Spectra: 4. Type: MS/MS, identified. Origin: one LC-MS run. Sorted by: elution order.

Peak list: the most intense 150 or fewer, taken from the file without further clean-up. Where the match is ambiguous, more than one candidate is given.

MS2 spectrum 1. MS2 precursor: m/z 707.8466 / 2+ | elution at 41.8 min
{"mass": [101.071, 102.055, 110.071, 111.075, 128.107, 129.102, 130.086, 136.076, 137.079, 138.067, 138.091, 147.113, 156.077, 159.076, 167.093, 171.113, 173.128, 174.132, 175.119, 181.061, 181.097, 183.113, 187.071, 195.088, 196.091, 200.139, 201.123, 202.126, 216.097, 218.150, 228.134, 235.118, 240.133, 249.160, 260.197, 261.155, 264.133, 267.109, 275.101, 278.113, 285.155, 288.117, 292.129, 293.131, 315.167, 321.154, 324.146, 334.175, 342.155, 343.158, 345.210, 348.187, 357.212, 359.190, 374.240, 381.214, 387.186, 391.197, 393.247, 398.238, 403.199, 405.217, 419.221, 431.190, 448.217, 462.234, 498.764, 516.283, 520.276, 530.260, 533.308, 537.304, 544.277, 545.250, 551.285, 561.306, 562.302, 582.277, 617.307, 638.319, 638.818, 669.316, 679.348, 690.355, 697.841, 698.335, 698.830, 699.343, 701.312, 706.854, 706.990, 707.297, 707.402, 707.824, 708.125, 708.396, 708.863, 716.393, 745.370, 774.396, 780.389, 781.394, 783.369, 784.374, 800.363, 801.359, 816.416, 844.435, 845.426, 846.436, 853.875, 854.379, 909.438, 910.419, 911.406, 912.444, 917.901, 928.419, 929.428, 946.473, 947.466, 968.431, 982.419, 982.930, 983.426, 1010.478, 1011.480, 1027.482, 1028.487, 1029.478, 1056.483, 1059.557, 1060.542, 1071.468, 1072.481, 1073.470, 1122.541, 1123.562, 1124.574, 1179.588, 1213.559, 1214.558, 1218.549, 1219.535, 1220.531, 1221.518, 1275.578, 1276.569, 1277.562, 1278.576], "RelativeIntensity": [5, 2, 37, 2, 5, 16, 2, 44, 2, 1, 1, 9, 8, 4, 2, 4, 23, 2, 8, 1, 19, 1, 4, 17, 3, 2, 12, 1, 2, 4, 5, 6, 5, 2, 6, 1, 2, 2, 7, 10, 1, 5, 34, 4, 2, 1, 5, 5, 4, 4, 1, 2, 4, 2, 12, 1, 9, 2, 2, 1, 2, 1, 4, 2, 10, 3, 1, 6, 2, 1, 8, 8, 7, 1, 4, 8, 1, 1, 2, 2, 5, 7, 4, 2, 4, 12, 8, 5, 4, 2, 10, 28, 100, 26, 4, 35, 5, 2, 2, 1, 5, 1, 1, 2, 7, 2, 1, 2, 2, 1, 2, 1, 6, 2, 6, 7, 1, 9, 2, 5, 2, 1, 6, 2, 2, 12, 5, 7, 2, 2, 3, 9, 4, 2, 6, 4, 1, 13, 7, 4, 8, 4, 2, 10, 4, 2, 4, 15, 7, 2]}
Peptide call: YQLTETQSM(ox)VAK
Estimated confidence: high, 99%
Theoretical neutral mass: 1413.6810 Da
Error: -1.6 ppm
Matched intensity: 22%
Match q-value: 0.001
Marked peaks: 101.071 -> immonium Q | 102.055 -> immonium E | 129.102 -> y1-H2O | 130.086 -> y1-NH3 | 136.076 -> immonium Y | 137.079 -> immonium Y iso1 | 147.113 -> y1 | 200.139 -> y2-H2O | 201.123 -> y2-NH3 | 202.126 -> y2-NH3 iso1 | 218.150 -> y2 | 264.133 -> a2 | 275.101 -> b2-NH3 | 292.129 -> b2 | 293.131 -> b2 iso1 | 405.217 -> b3 | 551.285 -> y5 | 617.307 -> y11-H2O^2 | 679.348 -> y6 | 716.393 -> y7-CH4SO | 780.389 -> y7 | 781.394 -> y7 iso1 | 909.438 -> y8 | 1010.478 -> y9 | 1011.480 -> y9 iso1 | 1123.562 -> y10 | 1124.574 -> y10 iso1

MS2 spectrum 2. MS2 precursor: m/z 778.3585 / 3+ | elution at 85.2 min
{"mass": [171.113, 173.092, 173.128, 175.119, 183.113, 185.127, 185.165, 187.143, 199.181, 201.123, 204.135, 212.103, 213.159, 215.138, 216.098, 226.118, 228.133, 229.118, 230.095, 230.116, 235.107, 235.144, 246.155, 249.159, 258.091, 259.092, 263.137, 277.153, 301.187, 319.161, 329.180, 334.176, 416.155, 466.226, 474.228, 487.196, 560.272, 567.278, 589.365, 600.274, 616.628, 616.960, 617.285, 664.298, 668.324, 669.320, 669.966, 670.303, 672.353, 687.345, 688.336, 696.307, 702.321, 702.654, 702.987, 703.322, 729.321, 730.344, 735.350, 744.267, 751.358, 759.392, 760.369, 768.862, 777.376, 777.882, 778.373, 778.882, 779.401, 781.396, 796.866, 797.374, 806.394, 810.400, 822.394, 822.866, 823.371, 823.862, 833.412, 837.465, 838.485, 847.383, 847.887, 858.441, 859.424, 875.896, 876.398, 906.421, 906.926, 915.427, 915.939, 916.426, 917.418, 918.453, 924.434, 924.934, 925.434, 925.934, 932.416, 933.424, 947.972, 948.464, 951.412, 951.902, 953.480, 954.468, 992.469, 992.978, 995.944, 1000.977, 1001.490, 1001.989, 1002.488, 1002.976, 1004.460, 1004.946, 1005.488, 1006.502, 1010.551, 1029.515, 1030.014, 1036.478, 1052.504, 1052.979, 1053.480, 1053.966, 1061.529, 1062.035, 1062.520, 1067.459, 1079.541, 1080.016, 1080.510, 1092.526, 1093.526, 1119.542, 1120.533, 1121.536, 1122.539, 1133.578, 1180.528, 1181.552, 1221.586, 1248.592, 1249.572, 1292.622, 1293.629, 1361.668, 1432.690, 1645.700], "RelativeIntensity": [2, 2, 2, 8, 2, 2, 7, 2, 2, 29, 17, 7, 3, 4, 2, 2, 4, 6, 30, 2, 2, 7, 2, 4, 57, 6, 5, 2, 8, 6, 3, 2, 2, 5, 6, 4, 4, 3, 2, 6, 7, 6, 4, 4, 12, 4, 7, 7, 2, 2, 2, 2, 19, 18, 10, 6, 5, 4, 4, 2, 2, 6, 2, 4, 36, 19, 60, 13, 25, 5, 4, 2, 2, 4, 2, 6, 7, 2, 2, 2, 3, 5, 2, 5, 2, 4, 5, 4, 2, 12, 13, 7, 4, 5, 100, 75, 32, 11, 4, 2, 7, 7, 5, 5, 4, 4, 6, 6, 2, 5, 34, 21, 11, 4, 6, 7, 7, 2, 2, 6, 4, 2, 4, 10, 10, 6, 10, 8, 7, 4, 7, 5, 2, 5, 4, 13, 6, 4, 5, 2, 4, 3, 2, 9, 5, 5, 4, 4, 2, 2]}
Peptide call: DLPC(cam)PGTC(cam)ALEGGSHITTFDGK
Estimated confidence: high, 99%
Theoretical neutral mass: 2332.0464 Da
Error: +3.1 ppm
Matched intensity: 40%
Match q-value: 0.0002
Marked peaks: 201.123 -> a2 | 204.135 -> y2 | 229.118 -> b2 | 319.161 -> y3 | 466.226 -> y4 | 487.196 -> int PGTC(cam)A | 560.272 -> y11^2 | 567.278 -> y5 | 668.324 -> y6 | 669.966 -> y19^3 | 670.303 -> y19^3 iso1 | 702.321 -> y20^3 | 702.654 -> y20^3 iso1 | 702.987 -> y20^3 iso2 | 703.322 -> y20^3 iso3 | 781.396 -> y7 | 796.866 -> y15^2 | 797.374 -> y15^2 iso1 | 847.383 -> y16^2 | 847.887 -> y16^2 iso1 | 875.896 -> y17^2 | 876.398 -> y17^2 iso1 | 915.427 -> y18-H2O^2 | 918.453 -> y8 | 924.434 -> y18^2 | 924.934 -> y18^2 iso1 | 925.434 -> y18^2 iso2 | 925.934 -> y18^2 iso3 | 995.944 -> y19-NH3^2 | 1004.460 -> y19^2 | 1005.488 -> y9 | 1052.979 -> y20^2 | 1053.480 -> y20^2 iso1 | 1067.459 -> b10-H2O | 1119.542 -> y11 | 1248.592 -> y12 | 1361.668 -> y13 | 1432.690 -> y14

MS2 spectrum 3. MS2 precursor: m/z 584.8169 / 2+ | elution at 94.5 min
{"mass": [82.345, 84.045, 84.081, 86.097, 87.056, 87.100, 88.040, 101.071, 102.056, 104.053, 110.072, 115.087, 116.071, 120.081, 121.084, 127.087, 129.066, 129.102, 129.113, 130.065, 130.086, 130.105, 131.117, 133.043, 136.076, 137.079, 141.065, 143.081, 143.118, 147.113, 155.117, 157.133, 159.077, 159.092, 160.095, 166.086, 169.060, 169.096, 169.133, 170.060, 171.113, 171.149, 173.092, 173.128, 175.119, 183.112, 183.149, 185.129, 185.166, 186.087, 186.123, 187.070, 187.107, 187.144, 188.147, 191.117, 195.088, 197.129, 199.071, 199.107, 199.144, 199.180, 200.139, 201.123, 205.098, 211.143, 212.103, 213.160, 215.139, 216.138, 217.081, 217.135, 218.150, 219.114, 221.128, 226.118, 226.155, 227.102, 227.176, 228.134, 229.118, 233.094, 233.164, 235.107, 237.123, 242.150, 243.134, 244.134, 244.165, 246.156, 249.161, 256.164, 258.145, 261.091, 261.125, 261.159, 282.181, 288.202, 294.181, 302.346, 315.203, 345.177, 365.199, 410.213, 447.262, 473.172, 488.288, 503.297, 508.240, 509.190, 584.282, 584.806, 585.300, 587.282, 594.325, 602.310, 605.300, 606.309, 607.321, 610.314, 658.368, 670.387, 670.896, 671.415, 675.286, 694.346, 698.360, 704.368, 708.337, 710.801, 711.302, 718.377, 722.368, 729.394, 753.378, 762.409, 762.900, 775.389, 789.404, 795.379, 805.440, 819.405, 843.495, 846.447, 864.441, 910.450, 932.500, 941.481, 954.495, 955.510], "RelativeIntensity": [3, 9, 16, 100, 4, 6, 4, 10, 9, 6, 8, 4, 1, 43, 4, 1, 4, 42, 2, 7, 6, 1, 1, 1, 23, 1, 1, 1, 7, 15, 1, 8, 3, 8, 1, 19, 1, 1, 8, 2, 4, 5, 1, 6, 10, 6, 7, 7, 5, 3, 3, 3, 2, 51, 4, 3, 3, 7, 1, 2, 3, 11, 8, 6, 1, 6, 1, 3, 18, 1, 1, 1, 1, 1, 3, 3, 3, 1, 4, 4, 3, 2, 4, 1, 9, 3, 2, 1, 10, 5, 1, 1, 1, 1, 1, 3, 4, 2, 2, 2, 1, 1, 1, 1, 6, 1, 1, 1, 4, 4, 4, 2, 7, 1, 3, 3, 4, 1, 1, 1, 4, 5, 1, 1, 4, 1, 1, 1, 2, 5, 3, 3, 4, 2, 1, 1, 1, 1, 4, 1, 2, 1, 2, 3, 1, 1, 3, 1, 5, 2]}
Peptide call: TLTDKYPLAF
Estimated confidence: fairly high, 85%
Theoretical neutral mass: 1167.6176 Da
Error: +1.4 ppm
Matched intensity: 46%
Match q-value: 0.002
Marked peaks: 84.081 -> immonium K-NH3 | 86.097 -> immonium L/I | 87.100 -> immonium L/I iso1 | 88.040 -> immonium D | 120.081 -> immonium F | 121.084 -> immonium F iso1 | 136.076 -> immonium Y | 137.079 -> immonium Y iso1 | 157.133 -> int LA-CO | 166.086 -> y1 | 183.149 -> int PL-CO | 185.129 -> int LA | 187.144 -> a2 | 188.147 -> a2 iso1 | 197.129 -> b2-H2O | 199.071 -> int TD-H2O | 211.143 -> int PL | 215.139 -> b2 | 217.081 -> int TD | 219.114 -> y2-H2O | 237.123 -> y2 | 261.125 -> int YP | 282.181 -> int PLA | 345.177 -> int TDK | 410.213 -> b7^2 | 447.262 -> y4 | 508.240 -> int TDKY | 704.368 -> b6-H2O | 722.368 -> b6 | 932.500 -> b8 | 954.495 -> y8

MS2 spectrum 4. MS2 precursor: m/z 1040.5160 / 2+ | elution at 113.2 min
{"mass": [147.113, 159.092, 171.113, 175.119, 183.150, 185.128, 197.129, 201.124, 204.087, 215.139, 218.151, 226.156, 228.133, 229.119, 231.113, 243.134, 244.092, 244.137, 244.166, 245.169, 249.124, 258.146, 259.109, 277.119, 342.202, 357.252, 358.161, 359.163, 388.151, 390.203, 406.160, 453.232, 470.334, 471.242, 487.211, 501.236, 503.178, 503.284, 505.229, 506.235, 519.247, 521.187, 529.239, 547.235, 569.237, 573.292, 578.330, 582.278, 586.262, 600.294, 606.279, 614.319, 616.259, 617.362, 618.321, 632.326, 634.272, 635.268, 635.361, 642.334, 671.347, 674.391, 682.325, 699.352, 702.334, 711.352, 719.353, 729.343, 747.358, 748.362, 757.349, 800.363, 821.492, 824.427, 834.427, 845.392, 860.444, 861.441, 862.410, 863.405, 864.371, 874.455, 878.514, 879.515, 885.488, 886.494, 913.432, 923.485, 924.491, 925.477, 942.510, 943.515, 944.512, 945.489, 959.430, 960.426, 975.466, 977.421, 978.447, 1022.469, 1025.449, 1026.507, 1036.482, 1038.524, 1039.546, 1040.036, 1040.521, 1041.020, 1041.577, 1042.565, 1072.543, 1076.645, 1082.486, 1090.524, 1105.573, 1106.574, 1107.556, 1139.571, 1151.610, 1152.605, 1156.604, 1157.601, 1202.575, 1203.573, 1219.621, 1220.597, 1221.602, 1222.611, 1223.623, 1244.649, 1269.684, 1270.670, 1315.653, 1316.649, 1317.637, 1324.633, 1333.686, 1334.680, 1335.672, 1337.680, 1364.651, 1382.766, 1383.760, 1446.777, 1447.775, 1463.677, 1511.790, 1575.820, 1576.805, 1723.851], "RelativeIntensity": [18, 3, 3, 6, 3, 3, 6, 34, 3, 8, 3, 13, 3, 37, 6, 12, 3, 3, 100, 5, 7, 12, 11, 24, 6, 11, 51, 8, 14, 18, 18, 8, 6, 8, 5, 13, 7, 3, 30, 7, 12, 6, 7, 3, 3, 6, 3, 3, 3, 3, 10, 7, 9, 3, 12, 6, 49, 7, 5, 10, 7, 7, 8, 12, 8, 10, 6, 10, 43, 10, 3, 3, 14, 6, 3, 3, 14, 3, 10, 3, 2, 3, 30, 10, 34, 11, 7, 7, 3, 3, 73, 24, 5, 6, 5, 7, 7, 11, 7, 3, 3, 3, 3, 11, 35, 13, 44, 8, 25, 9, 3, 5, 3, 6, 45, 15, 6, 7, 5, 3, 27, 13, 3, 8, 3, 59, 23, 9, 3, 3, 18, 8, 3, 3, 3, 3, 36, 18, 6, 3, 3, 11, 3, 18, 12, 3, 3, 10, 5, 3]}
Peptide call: DIEFELLDYGPNGM(ox)LLPK
Estimated confidence: high, 99%
Theoretical neutral mass: 2079.0234 Da
Error: -2.9 ppm
Matched intensity: 72%
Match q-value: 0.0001
Marked peaks: 147.113 -> y1 | 201.124 -> a2 | 215.139 -> int IE-CO | 226.156 -> y2-H2O | 229.119 -> b2 | 243.134 -> int IE | 244.137 -> int IE iso1 | 244.166 -> y2 | 245.169 -> y2 iso1 | 249.124 -> int EF-CO | 259.109 -> int EF-H2O | 277.119 -> int EF | 342.202 -> int LLD | 357.252 -> y3 | 358.161 -> b3 | 359.163 -> b3 iso1 | 388.151 -> int EFE-H2O | 390.203 -> int IEF | 406.160 -> int EFE | 470.334 -> y4 | 471.242 -> int ELLD | 503.284 -> int FELL | 505.229 -> b4 | 506.235 -> b4 iso1 | 519.247 -> int IEFE | 606.279 -> a5 | 616.259 -> b5-H2O | 634.272 -> b5 | 674.391 -> y6 | 729.343 -> b6-H2O | 747.358 -> b6 | 748.362 -> b6 iso1 | 821.492 -> y8-CH4SO | 860.444 -> b7 | 861.441 -> b7 iso1 | 878.514 -> y9-CH4SO | 879.515 -> y9-CH4SO iso1 | 885.488 -> y8 | 886.494 -> y8 iso1 | 925.477 -> y9-NH3 | 942.510 -> y9 | 943.515 -> y9 iso1 | 944.512 -> y9 iso2 | 975.466 -> b8 | 1040.521 -> p^2 | 1041.020 -> p^2 iso1 | 1041.577 -> y10-CH4SO | 1105.573 -> y10 | 1106.574 -> y10 iso1 | 1156.604 -> y11-CH4SO | 1157.601 -> y11-CH4SO iso1 | 1203.573 -> y11-NH3 | 1220.597 -> y11 | 1221.602 -> y11 iso1 | 1222.611 -> y11 iso2 | 1223.623 -> y11 iso3 | 1269.684 -> y12-CH4SO | 1333.686 -> y12 | 1334.680 -> y12 iso1 | 1335.672 -> y12 iso2 | 1382.766 -> y13-CH4SO | 1383.760 -> y13-CH4SO iso1 | 1446.777 -> y13 | 1447.775 -> y13 iso1 | 1463.677 -> b13 | 1575.820 -> y14

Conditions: Protein digestion was performed with trypsin.